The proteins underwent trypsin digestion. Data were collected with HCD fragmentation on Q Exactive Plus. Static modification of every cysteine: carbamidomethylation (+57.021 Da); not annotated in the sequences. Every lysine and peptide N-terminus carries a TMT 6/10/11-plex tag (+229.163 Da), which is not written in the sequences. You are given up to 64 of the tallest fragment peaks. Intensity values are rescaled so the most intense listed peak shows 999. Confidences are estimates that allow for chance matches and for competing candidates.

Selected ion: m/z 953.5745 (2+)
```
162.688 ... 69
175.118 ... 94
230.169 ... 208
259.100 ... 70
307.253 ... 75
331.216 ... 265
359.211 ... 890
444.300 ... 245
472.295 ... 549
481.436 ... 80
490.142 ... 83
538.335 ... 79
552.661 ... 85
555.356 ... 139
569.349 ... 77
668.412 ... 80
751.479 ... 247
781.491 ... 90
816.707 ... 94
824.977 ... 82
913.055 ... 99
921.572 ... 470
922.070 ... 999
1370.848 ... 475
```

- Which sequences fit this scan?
  1) EIPVLNM(+15.99)LPVPLVAR	0.99

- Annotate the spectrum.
  922.07 parent-CH4SO++ M+1, 359.21 b1+, 472.30 b2+, 1370.85 y13-CH4SO+, 921.57 parent-CH4SO++, 331.22 a1+, 751.48 y7+, 444.30 a2+, 230.17 cleaved tag, 555.36 y5+, 175.12 y1+, 781.49 b5+, 668.41 b4+, 538.34 y5-NH3+, 569.35 b3+

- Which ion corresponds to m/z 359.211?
  The ion at m/z 359.211 is b1+, corresponding to the first residue (E), charge 1+.

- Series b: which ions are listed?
  b1, b2, b3, b4 and b5.

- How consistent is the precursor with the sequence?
  The deviation from the calculated m/z of 953.5735 is +1.1 ppm.

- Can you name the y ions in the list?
  y1, y5 and y7.